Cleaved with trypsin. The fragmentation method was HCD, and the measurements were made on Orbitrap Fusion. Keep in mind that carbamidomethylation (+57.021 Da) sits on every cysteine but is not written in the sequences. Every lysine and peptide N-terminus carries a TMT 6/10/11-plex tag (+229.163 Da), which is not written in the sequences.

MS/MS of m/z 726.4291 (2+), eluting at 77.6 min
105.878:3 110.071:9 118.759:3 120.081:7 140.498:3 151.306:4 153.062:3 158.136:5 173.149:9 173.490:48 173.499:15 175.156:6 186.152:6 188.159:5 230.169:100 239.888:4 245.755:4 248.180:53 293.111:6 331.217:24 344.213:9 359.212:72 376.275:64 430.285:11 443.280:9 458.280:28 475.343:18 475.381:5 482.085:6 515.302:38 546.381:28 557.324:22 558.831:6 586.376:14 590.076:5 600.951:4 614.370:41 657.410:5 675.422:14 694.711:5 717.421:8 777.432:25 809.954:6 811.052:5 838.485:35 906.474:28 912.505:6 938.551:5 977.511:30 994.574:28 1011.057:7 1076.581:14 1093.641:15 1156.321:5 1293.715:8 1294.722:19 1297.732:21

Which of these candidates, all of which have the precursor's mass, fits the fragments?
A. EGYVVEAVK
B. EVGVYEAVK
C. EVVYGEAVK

Select B (EVGVYEAVK). Matched b and y ions by option: 10 for A, 15 for B and 12 for C.

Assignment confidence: 99%
Annotated peaks: 376.28 is y1 | 475.34 is y2 | 546.38 is y3 | 675.42 is y4 | 838.49 is y5 | 994.57 is y7 | 1093.64 is y8 | 359.21 is b1 | 458.28 is b2 | 515.30 is b3 | 614.37 is b4 | 777.43 is b5 | 906.47 is b6 | 977.51 is b7 | 1076.58 is b8 | 657.41 is y4-H2O | 331.22 is a1 | 430.29 is a2 | 586.38 is a4 | 717.42 is precursor-H2O^2+ | 293.11 is internal YE | 230.17 is whole tag